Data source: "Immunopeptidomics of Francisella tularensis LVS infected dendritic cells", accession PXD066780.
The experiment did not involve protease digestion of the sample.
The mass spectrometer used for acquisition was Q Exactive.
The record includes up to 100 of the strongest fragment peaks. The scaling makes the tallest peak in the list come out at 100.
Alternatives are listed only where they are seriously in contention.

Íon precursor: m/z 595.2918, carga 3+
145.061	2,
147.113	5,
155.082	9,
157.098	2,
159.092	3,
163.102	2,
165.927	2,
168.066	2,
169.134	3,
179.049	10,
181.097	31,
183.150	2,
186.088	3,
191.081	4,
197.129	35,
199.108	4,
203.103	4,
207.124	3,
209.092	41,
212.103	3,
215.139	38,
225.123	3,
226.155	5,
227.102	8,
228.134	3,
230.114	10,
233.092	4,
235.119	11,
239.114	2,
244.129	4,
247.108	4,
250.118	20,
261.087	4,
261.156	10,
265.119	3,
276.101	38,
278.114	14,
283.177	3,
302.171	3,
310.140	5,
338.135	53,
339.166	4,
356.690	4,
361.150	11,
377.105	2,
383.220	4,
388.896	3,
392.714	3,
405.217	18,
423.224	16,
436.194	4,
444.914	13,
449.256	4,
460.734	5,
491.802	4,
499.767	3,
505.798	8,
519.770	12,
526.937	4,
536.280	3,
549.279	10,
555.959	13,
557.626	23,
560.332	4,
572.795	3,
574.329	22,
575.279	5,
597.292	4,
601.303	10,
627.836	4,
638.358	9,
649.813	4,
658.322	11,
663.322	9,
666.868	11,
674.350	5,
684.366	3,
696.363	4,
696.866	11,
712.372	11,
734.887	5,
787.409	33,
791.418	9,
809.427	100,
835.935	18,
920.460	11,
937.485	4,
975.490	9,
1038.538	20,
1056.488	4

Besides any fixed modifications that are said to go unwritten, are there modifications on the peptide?
No, there is none to report.

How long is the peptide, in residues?
The peptide has 15 residues.

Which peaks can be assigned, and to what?
y_1: 147.113
a_2: 199.108
b_2-18: 209.092
b_2: 227.102
y_2-17: 244.129
y_2: 261.156
b_3-18: 338.135
y_6^2+: 356.690
y_7^2+: 405.217
internal-PHSN: 436.194
y_8-17^2+: 460.734
y_9^2+: 519.770
internal-PHSNI: 549.279
y_10^2+: 601.303
y_11-17^2+: 649.813
y_11^2+: 658.322
internal-PHSNIN: 663.322
y_6: 712.372
y_7-18: 791.418
y_7: 809.427
y_8-17: 920.460
y_8: 937.485
y_9: 1038.538

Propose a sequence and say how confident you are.
EPEINYTQPHSNINK
Probability correct: 0.99

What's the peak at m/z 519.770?
m/z 519.770 is identified as y_9^2+, representing the last 9 residues (TQPHSNINK), charge 2+.

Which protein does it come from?
Beta-lactamase (FTL_0879, A0AAI8BHB6, Francisella tularensis), residues 158 to 172.

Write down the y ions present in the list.
y1, y2, y6, y7, y8, y9, y10 and y11.

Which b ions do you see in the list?
b2.